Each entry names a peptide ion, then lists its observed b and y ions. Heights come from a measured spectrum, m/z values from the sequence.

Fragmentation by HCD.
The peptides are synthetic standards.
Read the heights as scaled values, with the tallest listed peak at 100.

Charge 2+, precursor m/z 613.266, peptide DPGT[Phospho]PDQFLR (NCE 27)
175.1190|11 "y1"
213.0870|12 "b2"
270.1085|8 "b3"
288.2030|3 "y2"
388.2085|6 "y6(2+)"
435.2714|6 "y3"
451.1225|12 "b4"
555.7526|49 "y9(2+)"
563.3300|12 "y4"
663.2021|3 "b6"
678.3569|5 "y5"
775.4097|100 "y6"
956.4237|2 "y7"
1013.4452|12 "y8"

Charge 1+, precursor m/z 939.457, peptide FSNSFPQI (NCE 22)
357.2133|100 "y3"
436.1827|2 "b4"
504.2816|6 "y4"
583.2511|9 "b5"
591.3137|1 "y5"
680.3038|1 "b6"
808.3624|5 "b7"

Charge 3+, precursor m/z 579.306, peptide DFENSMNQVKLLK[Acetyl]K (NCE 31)
147.1128|21 "y1"
263.1026|55 "b2"
317.2183|46 "y2"
336.2444|5 "y5(2+)"
392.1452|9 "b3"
430.3024|21 "y3"
449.8078|2 "y7(2+)"
506.1881|1 "b4"
506.8293|34 "y8(2+)"
543.3865|28 "y4"
572.3495|40 "y9(2+)"
593.2202|2 "b5"
615.8655|73 "y10(2+)"
671.4814|39 "y5"
672.8870|100 "y11(2+)"
737.4083|100 "y12(2+)"
770.5499|25 "y6"
810.9425|3 "y13(2+)"
898.6084|11 "y7"
1012.6514|30 "y8"
1143.6918|8 "y9"
1230.7239|5 "y10"

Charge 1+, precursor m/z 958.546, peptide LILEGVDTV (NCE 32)
219.1339|15 "y2"
227.1754|100 "b2"
334.1609|9 "y3"
340.2595|35 "b3"
469.3021|16 "b4"
490.2508|5 "y5"
526.3235|20 "b5"
619.2933|8 "y6"
625.3920|10 "b6"
732.3774|9 "y7"
740.4189|6 "b7"
841.4666|4 "b8"